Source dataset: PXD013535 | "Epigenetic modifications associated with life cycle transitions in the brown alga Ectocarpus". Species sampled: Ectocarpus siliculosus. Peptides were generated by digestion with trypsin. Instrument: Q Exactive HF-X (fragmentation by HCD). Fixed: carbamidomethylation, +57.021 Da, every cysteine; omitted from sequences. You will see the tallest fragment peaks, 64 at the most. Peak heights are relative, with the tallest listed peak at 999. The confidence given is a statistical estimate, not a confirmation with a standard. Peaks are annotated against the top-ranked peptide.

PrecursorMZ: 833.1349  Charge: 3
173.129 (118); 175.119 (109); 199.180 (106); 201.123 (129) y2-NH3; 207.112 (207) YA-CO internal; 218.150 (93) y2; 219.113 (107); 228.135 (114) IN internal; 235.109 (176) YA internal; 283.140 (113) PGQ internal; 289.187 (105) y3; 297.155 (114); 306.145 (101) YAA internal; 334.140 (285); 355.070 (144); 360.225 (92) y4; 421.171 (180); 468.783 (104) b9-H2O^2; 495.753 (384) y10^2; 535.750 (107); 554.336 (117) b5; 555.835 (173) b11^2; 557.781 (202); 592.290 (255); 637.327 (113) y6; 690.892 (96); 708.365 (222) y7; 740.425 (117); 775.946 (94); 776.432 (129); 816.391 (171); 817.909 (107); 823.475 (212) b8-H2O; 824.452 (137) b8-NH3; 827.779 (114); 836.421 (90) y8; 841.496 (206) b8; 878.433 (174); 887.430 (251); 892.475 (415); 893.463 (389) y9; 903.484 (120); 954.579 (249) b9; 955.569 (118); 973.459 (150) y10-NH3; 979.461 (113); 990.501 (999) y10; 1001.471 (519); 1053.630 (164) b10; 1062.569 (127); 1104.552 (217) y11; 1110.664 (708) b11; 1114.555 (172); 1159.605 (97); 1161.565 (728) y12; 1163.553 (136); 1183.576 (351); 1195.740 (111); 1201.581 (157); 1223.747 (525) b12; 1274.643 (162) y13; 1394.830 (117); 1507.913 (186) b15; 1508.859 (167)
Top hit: GRIINISSIVGLIGNPGQANYAAAK
Confidence: near certain
Not ruled out: -
PTMs: none
Monoisotopic mass: 2496.3813 Da
Error: +0.6 ppm
Intensity explained: 56%
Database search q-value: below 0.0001
Organism: Ectocarpus siliculosus
Precursor neutral mass: 2496.383 Da